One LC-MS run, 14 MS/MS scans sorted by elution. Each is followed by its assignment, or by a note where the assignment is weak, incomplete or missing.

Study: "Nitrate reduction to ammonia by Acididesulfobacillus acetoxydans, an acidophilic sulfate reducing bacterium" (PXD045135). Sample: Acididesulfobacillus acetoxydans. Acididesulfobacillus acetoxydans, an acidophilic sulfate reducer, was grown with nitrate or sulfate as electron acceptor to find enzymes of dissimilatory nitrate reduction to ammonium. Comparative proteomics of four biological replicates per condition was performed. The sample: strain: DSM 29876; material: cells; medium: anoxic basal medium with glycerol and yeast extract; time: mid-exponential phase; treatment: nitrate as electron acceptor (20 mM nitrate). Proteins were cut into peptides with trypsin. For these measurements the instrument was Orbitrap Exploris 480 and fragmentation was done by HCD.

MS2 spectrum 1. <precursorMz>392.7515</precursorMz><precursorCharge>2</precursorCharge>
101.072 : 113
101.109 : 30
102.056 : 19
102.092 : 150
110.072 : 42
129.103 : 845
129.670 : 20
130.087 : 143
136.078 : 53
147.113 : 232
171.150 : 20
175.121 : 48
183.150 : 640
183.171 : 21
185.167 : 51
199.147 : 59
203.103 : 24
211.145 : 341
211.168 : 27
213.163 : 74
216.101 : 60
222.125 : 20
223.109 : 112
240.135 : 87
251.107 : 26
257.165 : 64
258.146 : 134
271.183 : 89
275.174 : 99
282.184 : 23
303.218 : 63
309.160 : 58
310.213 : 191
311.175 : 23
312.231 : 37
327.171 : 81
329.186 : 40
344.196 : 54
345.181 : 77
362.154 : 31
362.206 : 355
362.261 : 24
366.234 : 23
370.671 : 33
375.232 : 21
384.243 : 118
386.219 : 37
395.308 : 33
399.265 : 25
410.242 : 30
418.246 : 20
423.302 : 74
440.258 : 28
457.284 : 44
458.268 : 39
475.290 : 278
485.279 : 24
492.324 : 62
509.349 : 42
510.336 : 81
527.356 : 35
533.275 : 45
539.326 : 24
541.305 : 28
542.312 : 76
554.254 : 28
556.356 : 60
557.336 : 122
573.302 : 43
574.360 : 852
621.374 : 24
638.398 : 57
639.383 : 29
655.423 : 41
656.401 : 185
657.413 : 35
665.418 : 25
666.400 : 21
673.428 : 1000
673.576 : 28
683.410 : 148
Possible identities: no confident match

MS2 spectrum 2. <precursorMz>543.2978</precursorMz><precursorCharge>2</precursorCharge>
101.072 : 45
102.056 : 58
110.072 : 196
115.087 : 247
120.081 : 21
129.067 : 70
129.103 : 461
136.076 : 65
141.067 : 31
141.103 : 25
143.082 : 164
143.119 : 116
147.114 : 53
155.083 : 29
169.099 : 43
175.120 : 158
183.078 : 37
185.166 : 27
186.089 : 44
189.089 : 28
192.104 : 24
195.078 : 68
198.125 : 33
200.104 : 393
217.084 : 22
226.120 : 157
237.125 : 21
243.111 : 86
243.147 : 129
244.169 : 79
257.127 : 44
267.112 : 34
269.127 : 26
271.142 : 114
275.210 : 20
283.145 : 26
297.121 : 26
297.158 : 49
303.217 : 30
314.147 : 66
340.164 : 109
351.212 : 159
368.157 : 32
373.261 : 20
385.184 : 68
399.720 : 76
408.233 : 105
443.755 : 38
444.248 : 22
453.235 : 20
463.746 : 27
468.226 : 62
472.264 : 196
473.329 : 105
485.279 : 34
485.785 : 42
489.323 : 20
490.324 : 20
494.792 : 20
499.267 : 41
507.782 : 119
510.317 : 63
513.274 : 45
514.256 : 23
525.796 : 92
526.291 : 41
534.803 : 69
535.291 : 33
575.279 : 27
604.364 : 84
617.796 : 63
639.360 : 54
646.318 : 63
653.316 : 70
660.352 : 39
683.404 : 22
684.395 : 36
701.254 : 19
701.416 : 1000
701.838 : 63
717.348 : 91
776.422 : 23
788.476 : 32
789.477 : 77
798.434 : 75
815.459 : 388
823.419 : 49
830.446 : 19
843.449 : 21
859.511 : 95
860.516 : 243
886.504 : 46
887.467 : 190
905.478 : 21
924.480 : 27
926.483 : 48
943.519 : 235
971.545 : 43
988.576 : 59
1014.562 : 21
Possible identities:
1. AAGANPMGIKR: almost certain, 99%
Peak identities:
175.120: y1
303.217: y2
604.364: y5
701.416: y6
351.212: y6^2
815.459: y7
408.233: y7^2
886.504: y8
443.755: y8^2
943.519: y9
472.264: y9^2
1014.562: y10
507.782: y10^2
143.082: b2
200.104: b3
271.142: b4
385.184: b5
684.395: y6-NH3
798.434: y7-NH3
399.720: y7-NH3^2
463.746: y9-NH3^2
499.267: y10-NH3^2
368.157: b5-NH3
115.087: a2
243.147: a4
101.072: int AG-CO
129.067: int AG
186.089: int AN
243.111: int GAN
314.147: int AGAN
340.164: int GANP

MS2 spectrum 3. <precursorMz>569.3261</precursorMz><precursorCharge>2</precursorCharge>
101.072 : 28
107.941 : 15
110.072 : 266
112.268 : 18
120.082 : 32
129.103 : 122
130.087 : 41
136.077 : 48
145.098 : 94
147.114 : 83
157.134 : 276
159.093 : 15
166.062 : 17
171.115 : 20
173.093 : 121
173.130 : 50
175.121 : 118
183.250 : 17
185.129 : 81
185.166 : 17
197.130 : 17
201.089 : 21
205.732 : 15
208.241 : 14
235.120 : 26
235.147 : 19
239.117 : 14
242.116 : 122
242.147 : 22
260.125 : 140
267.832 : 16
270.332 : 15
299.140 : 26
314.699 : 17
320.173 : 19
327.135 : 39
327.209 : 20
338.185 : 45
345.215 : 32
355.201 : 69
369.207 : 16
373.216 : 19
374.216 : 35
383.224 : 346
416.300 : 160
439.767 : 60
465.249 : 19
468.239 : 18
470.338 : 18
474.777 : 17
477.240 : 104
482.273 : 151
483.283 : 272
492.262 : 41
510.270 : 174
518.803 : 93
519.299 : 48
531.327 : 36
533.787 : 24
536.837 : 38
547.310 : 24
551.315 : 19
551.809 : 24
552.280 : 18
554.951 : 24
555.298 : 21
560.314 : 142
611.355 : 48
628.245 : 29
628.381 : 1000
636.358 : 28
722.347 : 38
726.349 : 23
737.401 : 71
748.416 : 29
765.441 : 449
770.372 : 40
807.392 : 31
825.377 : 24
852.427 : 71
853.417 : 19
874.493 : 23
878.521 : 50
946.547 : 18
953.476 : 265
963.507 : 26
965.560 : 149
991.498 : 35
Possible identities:
1. TASIHPDKIR: almost certain, 99%
Peak identities:
175.121: y1
416.300: y3
531.327: y4
628.381: y5
314.699: y5^2
765.441: y6
383.224: y6^2
878.521: y7
439.767: y7^2
965.560: y8
483.283: y8^2
518.803: y9^2
173.093: b2
260.125: b3
510.270: b5
722.347: b7
482.273: b9^2
611.355: y5-NH3
748.416: y6-NH3
374.216: y6-H2O^2
242.116: b3-H2O
355.201: b4-H2O
492.262: b5-H2O
145.098: a2
560.314: precursor-H2O^2
235.120: int HP
320.173: int SIH-H2O
338.185: int SIH
110.072: imm(H)

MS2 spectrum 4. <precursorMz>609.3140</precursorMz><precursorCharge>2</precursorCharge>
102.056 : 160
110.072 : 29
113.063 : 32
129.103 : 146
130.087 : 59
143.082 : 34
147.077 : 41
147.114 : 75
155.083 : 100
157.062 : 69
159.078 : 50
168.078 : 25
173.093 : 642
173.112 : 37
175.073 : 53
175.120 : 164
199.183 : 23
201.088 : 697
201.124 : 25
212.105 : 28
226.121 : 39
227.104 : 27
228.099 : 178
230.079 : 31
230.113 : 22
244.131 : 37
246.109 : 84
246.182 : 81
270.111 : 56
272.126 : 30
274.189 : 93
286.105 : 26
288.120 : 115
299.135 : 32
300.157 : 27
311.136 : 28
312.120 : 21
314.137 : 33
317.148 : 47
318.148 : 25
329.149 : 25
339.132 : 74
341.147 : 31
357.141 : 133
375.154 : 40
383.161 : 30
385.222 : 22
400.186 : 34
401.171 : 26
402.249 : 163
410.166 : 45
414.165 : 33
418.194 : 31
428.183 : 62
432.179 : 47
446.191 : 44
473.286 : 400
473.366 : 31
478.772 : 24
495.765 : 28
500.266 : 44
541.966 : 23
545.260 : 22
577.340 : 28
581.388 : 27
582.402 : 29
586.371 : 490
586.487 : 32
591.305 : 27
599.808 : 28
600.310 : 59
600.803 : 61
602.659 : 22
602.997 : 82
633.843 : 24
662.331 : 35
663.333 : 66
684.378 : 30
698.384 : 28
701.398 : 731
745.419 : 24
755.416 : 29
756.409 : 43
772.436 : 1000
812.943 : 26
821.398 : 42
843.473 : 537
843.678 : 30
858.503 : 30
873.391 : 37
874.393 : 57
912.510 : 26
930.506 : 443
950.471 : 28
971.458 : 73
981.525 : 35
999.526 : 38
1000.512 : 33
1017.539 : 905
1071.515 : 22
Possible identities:
1. AESSAADLAQVR: almost certain, 99%
Peak identities:
175.120: y1
274.189: y2
402.249: y3
473.286: y4
586.371: y5
701.398: y6
772.436: y7
843.473: y8
930.506: y9
1017.539: y10
201.088: b2
288.120: b3
375.154: b4
446.191: b5
385.222: y3-NH3
684.378: y6-NH3
755.416: y7-NH3
999.526: y10-H2O
1000.512: y10-NH3
500.266: y10-H2O^2
270.111: b3-H2O
357.141: b4-H2O
428.183: b5-H2O
173.093: a2
418.194: a5
600.310: precursor-H2O^2
600.803: precursor-NH3^2
143.082: int AA
147.077: int SS-CO
157.062: int SS-H2O
159.078: int SA
175.073: int SS
212.105: int SAA-H2O
228.099: int SSA-H2O
230.113: int SAA
246.109: int SSA
300.157: int ADL
317.148: int SSAA
102.056: imm(E)

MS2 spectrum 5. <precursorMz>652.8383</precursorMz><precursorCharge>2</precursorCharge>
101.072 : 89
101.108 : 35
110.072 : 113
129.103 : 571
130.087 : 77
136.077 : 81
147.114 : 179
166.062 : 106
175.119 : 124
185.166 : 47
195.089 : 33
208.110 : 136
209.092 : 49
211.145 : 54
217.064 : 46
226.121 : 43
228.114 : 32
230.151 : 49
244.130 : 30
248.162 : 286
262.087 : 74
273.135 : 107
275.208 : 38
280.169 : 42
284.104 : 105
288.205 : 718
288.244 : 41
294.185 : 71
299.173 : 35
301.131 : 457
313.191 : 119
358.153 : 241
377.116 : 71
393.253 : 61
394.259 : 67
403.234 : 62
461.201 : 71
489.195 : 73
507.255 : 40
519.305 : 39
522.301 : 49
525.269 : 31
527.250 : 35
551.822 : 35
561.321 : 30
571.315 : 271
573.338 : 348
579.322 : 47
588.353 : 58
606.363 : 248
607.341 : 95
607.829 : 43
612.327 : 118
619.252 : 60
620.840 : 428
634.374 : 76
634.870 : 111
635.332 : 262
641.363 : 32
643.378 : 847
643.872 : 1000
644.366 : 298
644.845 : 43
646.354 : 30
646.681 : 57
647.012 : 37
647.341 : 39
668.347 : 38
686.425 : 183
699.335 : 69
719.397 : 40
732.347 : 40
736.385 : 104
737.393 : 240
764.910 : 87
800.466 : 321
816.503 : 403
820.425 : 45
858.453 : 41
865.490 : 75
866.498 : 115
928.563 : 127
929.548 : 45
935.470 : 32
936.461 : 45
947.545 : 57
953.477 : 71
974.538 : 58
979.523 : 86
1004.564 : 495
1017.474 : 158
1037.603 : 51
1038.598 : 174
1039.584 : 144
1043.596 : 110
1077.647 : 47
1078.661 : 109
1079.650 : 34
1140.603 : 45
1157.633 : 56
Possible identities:
1. M[+15.9949]NDKNIGLDLR: almost certain, 99%
Peak identities:
175.119: y1
288.205: y2
403.234: y3
573.338: y5
686.425: y6
800.466: y7
928.563: y8
1043.596: y9
522.301: y9^2
1157.633: y10
579.322: y10^2
262.087: b2
377.116: b3
619.252: b5
732.347: b6
1017.474: b9
1140.603: y10-NH3
953.477: b9-CH4SO
620.840: precursor-CH4SO^2
101.108: imm(K)

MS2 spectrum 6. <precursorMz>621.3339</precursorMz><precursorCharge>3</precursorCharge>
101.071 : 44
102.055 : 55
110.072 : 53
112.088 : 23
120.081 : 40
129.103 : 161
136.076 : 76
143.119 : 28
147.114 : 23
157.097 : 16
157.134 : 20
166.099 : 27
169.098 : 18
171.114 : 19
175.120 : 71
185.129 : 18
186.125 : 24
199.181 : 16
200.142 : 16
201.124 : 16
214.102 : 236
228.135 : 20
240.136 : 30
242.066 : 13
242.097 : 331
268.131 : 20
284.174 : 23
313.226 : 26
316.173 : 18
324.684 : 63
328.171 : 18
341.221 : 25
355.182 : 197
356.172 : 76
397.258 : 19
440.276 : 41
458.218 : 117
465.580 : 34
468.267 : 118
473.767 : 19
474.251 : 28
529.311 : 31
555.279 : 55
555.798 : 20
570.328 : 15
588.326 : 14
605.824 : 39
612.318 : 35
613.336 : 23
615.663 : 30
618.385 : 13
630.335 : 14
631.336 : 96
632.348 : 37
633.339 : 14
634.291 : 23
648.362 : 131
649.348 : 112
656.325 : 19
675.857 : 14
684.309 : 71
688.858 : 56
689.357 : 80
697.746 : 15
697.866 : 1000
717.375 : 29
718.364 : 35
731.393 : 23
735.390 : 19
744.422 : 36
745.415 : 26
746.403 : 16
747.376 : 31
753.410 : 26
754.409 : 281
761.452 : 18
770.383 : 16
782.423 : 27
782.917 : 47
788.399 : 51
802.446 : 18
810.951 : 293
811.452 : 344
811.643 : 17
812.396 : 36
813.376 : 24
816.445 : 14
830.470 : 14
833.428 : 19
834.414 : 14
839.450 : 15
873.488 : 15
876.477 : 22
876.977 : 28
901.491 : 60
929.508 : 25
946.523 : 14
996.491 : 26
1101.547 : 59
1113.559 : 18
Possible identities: no confident match

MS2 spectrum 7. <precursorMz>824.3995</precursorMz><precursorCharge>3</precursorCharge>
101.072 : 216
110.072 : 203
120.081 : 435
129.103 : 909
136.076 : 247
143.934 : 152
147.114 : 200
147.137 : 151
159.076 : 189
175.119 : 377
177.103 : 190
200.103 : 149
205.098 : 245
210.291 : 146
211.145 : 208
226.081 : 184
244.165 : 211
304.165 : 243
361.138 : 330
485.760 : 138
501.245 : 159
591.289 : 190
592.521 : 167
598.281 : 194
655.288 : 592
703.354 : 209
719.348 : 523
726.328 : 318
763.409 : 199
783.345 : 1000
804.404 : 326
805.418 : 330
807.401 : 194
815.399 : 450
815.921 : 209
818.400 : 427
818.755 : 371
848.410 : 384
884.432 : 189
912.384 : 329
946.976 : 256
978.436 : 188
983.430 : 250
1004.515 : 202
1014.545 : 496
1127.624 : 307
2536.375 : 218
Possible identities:
1. GFVYVHTPIITGSDAEGAGEM[+15.9949]FR as its M+1 isotope: almost certain, 99%
Peak identities:
175.119: y1
655.288: y5
726.328: y6
783.345: y7
912.384: y8
983.430: y9
884.432: y17^2
205.098: b2
304.165: b3
703.354: b6
804.404: b7
1014.545: b9
1127.624: b10
591.289: y5-CH4SO
719.348: y7-CH4SO
177.103: a2
818.400: precursor-NH3^3
159.076: int TG
211.145: int PI
361.138: int TGSD
501.245: int YVHT
110.072: imm(H)
120.081: imm(F)
136.076: imm(Y)

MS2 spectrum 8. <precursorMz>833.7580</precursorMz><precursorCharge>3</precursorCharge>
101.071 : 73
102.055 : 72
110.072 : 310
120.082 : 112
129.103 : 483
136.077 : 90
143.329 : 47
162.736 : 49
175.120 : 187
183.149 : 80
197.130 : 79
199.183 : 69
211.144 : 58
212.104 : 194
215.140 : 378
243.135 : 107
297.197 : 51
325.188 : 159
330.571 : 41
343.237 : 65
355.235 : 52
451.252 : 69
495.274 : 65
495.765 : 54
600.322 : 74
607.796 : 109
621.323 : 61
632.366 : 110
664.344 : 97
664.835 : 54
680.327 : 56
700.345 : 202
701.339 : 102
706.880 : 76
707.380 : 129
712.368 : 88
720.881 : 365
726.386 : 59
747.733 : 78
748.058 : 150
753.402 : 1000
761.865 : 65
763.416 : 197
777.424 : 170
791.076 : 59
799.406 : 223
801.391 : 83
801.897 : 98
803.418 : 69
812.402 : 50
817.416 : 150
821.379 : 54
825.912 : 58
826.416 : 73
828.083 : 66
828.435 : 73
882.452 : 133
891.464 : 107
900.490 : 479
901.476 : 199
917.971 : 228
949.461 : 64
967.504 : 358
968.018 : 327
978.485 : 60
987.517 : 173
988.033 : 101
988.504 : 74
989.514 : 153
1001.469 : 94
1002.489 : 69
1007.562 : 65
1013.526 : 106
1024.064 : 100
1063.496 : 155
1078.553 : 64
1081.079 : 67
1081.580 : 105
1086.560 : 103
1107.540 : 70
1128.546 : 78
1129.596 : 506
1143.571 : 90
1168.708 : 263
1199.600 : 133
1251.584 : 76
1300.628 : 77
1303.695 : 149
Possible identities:
1. KGIKFQN[+0.9840]GDPLTADDVVYTFNR: more likely than not, 80%
2. KGIKFQ[+0.9840]NGDPLTADDVVYTFNR: less likely, 10%
These differ only in where the modification sits.
Peak identities, assuming the first:
175.120: y1
700.345: y5
799.406: y6
1128.546: y9
1300.628: y11
989.514: b9
1086.560: b10
600.322: b11^2
801.391: b15^2
891.464: b17-H2O^2
828.083: precursor-NH3^3
101.071: imm(Q)
120.082: imm(F)
136.077: imm(Y)
801.897: b15^2 13C

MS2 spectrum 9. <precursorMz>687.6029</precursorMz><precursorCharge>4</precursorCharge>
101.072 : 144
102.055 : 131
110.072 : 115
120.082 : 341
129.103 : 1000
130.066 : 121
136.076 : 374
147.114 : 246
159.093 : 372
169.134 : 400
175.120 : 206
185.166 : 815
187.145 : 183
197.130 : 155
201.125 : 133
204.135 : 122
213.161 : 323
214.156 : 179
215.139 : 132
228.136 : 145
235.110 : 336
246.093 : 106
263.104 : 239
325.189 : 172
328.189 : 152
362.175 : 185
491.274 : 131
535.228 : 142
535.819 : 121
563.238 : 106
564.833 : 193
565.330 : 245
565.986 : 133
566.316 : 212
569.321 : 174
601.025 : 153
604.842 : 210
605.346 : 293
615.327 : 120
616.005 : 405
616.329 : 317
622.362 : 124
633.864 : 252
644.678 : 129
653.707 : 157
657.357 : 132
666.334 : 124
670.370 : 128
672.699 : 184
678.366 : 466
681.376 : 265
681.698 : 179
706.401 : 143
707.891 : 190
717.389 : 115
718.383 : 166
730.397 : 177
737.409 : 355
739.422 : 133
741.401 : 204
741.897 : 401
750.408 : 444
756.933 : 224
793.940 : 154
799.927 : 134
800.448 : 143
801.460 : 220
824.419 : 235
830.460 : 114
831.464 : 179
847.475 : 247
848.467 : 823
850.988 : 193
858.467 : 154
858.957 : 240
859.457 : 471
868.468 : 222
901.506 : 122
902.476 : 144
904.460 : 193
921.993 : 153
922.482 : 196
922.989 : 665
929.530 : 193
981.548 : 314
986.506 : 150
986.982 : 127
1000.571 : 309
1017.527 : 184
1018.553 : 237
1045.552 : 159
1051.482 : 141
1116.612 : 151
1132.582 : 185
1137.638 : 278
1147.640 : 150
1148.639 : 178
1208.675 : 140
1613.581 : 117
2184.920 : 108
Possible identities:
1. VIDFGGWEM[+15.9949]PVQYAGVIEEHKAVR as its M+1 isotope: almost certain, 98%
Peak identities:
175.120: y1
739.422: y6
868.468: y7
981.548: y8
491.274: y8^2
1137.638: y10
569.321: y10^2
1208.675: y11
604.842: y11^2
750.408: y13^2
799.927: y14^2
848.467: y15^2
565.986: y15^3
921.993: y16^2
986.506: y17^2
213.161: b2
328.189: b3
741.401: y13-H2O^2
741.897: y13-NH3^2
185.166: a2
228.136: int AGV
325.189: int PVQ
101.072: imm(Q)
102.055: imm(E)
110.072: imm(H)
120.082: imm(F)
136.076: imm(Y)
159.093: imm(W)
566.316: y15^3 13C
605.346: y11^2 13C

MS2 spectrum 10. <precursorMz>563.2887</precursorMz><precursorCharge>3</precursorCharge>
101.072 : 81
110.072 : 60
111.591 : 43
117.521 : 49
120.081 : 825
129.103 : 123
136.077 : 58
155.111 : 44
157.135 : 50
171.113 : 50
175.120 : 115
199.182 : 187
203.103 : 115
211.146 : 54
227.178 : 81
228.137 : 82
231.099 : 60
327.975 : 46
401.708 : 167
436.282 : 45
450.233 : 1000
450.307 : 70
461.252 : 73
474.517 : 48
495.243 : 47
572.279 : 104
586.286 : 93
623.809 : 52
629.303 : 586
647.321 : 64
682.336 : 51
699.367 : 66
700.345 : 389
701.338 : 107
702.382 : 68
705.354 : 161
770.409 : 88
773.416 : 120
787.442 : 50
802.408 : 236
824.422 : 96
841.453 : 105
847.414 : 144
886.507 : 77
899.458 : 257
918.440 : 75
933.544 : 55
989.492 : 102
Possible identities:
1. TEQNLLAAFAGE[-18.0106]SQAR: more likely than not, 80%
2. TEQNLLAAFAGES[-18.0106]QAR: less likely, 5%
These differ only in where the modification sits.
Peak identities, assuming the first:
175.120: y1
461.252: y4
572.279: y5
629.303: y6
700.345: y7
847.414: y8
918.440: y9
989.492: y10
495.243: y10^2
231.099: b2
586.286: b5
699.367: b6
770.409: b7
841.453: b8
682.336: b6-NH3
824.422: b8-NH3
203.103: a2
199.182: int LL-CO
227.178: int LL
228.137: int NL
101.072: imm(Q)
120.081: imm(F)

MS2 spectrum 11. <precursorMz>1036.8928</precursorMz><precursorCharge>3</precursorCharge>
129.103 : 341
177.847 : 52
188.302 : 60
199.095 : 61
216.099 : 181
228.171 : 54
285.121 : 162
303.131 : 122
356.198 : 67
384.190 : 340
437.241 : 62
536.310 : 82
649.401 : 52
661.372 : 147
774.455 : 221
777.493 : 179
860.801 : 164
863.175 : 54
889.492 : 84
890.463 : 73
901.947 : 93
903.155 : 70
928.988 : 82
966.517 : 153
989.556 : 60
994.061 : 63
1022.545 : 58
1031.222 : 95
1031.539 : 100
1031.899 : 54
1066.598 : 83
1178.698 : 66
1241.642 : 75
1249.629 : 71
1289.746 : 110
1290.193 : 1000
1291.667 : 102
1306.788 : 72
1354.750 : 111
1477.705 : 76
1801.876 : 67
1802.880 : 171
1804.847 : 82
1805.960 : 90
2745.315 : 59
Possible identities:
1. SQSVKPPELVIKPVQ[+0.9840]NDMEVDIPEFLR: about even, 45%
2. SQSVKPPELVIKPVQN[+0.9840]DMEVDIPEFLR: less likely, 10%
3. other: about even, 45%
These differ only in where the modification sits.
Peak identities, assuming the first:
661.372: y5
774.455: y6
889.492: y7
1477.705: y12
1802.880: y15
901.947: y15^2
1022.545: y17^2
1241.642: y21^2
1290.193: y22^2
216.099: b2
303.131: b3
966.517: b9
1178.698: b11
1306.788: b12
285.121: b3-H2O
384.190: b4-H2O
1289.746: b12-NH3
1031.222: precursor-NH3^3
228.171: int VK
437.241: int PPEL
536.310: int PPELV
649.401: int PPELVI

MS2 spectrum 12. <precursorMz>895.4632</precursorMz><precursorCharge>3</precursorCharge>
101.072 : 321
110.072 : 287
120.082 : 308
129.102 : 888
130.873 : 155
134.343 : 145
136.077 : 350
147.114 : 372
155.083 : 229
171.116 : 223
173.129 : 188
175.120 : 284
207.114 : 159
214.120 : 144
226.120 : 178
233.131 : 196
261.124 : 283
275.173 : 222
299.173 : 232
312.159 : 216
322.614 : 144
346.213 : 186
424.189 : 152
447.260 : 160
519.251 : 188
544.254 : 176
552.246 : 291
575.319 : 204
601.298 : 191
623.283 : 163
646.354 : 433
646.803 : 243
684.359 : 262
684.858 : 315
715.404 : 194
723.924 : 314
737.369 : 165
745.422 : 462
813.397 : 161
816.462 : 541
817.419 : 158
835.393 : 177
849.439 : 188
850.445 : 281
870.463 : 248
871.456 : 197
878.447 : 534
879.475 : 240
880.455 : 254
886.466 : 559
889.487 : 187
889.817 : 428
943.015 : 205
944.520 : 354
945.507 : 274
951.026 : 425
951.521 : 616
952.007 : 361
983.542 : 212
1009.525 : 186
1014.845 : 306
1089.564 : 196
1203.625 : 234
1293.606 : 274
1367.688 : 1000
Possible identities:
1. ESLTATMTPLGTLPYYQAVAQTAQK as its M+1 isotope: highly likely, 90%
Peak identities:
147.114: y1
275.173: y2
346.213: y3
447.260: y4
575.319: y5
646.354: y6
745.422: y7
816.462: y8
944.520: y9
1367.688: y12
684.359: y12^2
835.393: b8
129.102: y1-H2O
1089.564: y10-H2O
312.159: b3-H2O
299.173: int QAV
424.189: int PYY
552.246: int PYYQ
623.283: int PYYQA
101.072: imm(Q)
136.077: imm(Y)
684.858: y12^2 13C

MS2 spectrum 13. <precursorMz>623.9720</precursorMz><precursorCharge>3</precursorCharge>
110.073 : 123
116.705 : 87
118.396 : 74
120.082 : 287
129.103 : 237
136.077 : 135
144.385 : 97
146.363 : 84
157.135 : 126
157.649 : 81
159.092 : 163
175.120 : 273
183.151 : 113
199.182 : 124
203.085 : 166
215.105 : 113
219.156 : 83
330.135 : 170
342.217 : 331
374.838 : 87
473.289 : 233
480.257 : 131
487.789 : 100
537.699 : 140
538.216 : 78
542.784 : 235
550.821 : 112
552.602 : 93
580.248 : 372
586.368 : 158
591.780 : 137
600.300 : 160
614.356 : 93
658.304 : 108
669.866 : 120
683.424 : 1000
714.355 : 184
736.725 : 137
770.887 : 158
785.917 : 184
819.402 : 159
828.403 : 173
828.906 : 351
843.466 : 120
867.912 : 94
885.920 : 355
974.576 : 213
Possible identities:
1. VDDILDDYSIPLGQIR with a calcium ion in place of two protons (+37.947 Da) (unlocalised): highly likely, 90%
Peak identities:
175.120: y1
473.289: y4
586.368: y5
683.424: y6
342.217: y6^2
600.300: y10^2
714.355: y12^2
770.887: y13^2
828.403: y14^2
885.920: y15^2
215.105: b2
330.135: b3
591.780: y10-NH3^2
819.402: y14-H2O^2
136.077: imm(Y)

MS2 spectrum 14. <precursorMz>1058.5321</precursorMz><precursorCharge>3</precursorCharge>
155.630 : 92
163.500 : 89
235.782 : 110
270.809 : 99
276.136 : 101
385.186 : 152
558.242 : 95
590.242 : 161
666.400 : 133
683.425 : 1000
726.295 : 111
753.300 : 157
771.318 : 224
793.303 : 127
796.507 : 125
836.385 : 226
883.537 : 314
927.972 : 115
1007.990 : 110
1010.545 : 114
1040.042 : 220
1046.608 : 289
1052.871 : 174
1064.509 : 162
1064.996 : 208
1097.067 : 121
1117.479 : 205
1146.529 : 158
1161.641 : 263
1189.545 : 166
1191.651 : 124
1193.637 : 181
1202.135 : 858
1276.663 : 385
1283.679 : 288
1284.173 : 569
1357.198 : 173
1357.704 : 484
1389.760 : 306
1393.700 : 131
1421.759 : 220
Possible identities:
1. MGGSGAFYPLNPKVDDILDDYSIPLGQIR with a sodium ion in place of a proton (+21.982 Da); the site is not settled: about even, 40%
2. other: about even, 60%
Peak identities:
683.425: y6
796.507: y7
883.537: y8
1046.608: y9
1161.641: y10
1276.663: y11
1389.760: y12
1040.042: y18^2
1097.067: y19^2
1202.135: y21^2
1283.679: y22^2
1357.198: y23^2
771.318: b8
836.385: b16^2
1064.509: b20^2
1189.545: b22^2
666.400: y6-NH3
1193.637: y21-NH3^2
590.242: b7-H2O
753.300: b8-H2O
1052.871: precursor-NH3^3
276.136: int GAF
1284.173: y22^2 13C
1357.704: y23^2 13C